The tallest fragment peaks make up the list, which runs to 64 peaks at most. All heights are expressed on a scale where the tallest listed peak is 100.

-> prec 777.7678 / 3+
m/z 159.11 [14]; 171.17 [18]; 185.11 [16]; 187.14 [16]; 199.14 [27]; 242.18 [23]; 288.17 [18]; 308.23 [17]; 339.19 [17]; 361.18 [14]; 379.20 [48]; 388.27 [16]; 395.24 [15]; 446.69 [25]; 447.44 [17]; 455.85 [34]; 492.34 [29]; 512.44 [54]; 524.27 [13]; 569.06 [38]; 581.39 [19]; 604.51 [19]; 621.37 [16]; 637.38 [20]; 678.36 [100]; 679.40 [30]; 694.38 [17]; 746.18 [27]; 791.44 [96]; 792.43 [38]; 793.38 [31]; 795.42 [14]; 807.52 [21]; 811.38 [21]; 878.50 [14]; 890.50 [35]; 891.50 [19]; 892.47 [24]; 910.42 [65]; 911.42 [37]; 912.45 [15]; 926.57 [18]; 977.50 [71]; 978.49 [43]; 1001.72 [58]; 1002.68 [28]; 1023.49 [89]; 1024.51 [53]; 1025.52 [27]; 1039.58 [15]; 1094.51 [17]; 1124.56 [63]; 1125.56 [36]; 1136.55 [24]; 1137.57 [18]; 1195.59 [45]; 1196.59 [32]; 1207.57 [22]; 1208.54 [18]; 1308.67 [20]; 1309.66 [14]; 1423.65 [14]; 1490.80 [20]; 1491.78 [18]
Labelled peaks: 678.36 -> y6; 791.44 -> y7; 1023.49 -> b10; 977.50 -> y9; 910.42 -> b9; 1124.56 -> y10; 1001.72 -> y19++; 512.44 -> b10++; 1024.51 -> b10 13C; 379.20 -> y3; 1195.59 -> y11; 978.49 -> y9 13C; 569.06 -> b11++; 792.43 -> y7 13C; 911.42 -> b9 13C; 1125.56 -> y10 13C; 890.50 -> y8; 455.85 -> b9++; 1196.59 -> y11 13C; 679.40 -> y6 13C; 492.34 -> y4; 199.14 -> b2; 1136.55 -> b11; 892.47 -> b9-H2O; 242.18 -> y2; 1207.57 -> b12; 811.38 -> b8; 637.38 -> b6; 1308.67 -> y12; 604.51 -> b12++; 891.50 -> y8 13C; 1137.57 -> b11 13C; 171.17 -> a2; 1208.54 -> b12 13C; 621.37 -> y5; 795.42 -> y15-H2O++; 1309.66 -> y12 13C; 361.18 -> y3-H2O; 524.27 -> b5
Proposed sequence: TPMPPISSVLLAFSVLGELHSK(+8) (prob. 95%)
Chemical formula: C101[13C]6H175N23[15N]2O30S | Theoretical neutral mass: 2330.2799 Da | Share of listed intensity explained: 75% | Bonds covered: 17 of 21 | From protein: Centromere/kinetochore protein zw10 homolog (ZW10, O43264) | Position in protein: 219-240 | Precursor neutral mass: 2330.282 Da | Stretches of unproven order: T1-P2, S21-K22

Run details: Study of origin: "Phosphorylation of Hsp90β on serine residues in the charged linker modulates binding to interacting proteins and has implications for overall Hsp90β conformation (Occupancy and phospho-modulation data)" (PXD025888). Organism of origin: Homo sapiens. Acquisition instrument: Orbitrap Fusion. Fragment masses are of low resolution, good to about 0.5 m/z.